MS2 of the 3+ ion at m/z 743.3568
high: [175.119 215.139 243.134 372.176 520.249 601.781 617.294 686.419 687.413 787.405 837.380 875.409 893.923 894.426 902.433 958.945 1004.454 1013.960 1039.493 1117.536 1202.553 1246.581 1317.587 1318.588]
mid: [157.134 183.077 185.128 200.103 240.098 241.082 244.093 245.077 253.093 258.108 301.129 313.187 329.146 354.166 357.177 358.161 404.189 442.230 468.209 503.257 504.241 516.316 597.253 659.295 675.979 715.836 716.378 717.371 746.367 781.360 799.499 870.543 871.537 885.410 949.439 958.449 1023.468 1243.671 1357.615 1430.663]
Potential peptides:
  IAQELNELDYHDAVNVNDR (confident)
Modifications: none; Explained intensity: 61%; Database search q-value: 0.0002; From protein: Alpha-actinin-2 (Actn2, Q9JI91); Organism: Mus musculus; Observed mass: 2227.049 Da; Termini: one end was not made by the enzyme; Residues whose order the peaks leave open: I1-A2, N6-E7, A13-N15, N17-D18
Assigned peaks:
  157.13 a2
  175.12 y1
  185.13 b2
  200.10 internal-AQ
  215.14 internal-EL-CO
  240.10 internal-QE-H2O
  243.13 internal-EL
  244.09 internal-NE
  253.09 internal-HD
  258.11 internal-QE
  301.13 internal-YH
  313.19 b3
  329.15 internal-AQE
  357.18 internal-ELN
  358.16 internal-ELD
  404.19 y3
  442.23 b4
  503.26 y4
  520.25 y9++
  601.78 y10++
  659.30 y11++
  715.84 y12++
  787.41 y7
  837.38 y14++
  885.41 y8-NH3
  893.92 y15++
  894.43 y15++ M+1
  902.43 y8
  949.44 y16-H2O++
  958.45 y16++
  958.95 y16++ M+1
  1013.96 y17-NH3++
  1039.49 y9
  1202.55 y10
  1317.59 y11
  1318.59 y11 M+1
  1430.66 y12

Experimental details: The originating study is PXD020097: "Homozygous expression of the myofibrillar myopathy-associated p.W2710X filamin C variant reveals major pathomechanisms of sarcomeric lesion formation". Sample source (organism): Mus musculus. The sample: material: soleus muscle fiber sarcoplasm, laser-microdissected; extract: tryptic digest. enzyme=trypsin. Note that the instrument was Q Exactive.